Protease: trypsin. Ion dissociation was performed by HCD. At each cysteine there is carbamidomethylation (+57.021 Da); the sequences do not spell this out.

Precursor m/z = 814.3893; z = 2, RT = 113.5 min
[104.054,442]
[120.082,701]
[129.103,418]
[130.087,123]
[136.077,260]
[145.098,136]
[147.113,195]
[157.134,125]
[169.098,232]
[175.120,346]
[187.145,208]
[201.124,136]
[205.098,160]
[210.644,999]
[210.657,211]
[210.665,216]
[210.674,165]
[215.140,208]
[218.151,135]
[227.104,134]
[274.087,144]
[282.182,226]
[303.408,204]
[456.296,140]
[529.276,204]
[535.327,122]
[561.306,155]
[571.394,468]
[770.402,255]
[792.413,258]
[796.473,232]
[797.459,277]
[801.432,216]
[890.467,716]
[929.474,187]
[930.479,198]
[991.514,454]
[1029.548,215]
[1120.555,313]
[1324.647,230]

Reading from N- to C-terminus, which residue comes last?
K, lysine.

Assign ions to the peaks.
[(147.11, "y1"), (218.15, "y2"), (535.33, "y5"), (890.47, "y8"), (991.51, "y9"), (1120.56, "y10"), (1324.65, "y12"), (129.10, "y1-H2O"), (130.09, "y1-NH3"), (201.12, "y2-NH3"), (145.10, "a2"), (104.05, "immonium M"), (120.08, "immonium F")]

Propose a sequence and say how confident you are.
ATMGFETPEEGFLAK, probability 0.99

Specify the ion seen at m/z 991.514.
Peak m/z 991.514 -> y9: the last 9 residues (TPEEGFLAK), charge 1+.

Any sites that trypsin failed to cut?
No, none.